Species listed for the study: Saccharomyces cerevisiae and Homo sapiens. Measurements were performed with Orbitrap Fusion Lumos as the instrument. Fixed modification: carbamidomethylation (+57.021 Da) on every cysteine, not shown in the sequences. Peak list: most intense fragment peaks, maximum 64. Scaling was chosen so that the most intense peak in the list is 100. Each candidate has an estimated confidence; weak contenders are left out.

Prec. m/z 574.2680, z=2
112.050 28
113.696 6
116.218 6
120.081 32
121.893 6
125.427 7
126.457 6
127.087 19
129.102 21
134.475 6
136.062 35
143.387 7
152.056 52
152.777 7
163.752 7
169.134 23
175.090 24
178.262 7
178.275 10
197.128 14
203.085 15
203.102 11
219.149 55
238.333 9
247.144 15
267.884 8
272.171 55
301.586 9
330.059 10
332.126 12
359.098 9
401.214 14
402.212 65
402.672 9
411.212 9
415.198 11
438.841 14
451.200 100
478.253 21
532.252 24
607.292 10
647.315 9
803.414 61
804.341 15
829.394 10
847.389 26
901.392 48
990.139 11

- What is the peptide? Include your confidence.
  FVPVEHS(ph)PR
ID confidence: 0.99
Alternative assignments: none found

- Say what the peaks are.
    120.08 Imm-F
  169.13 int. VP-CO
  197.13 int. VP
  219.15 a2
  247.14 b2
  272.17 y2
  402.21 y7-H3PO4++
  402.67 y6++
  451.20 y7++
  478.25 y4-H3PO4
  607.29 y5-H3PO4
  803.41 y7-H3PO4
  804.34 y6
  901.39 y7

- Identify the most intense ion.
  m/z 451.200 represents y7++, namely the last 7 residues (PVEHSPR), charge 2+.

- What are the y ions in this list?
  y2, y6 and y7.

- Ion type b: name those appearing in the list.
  b2.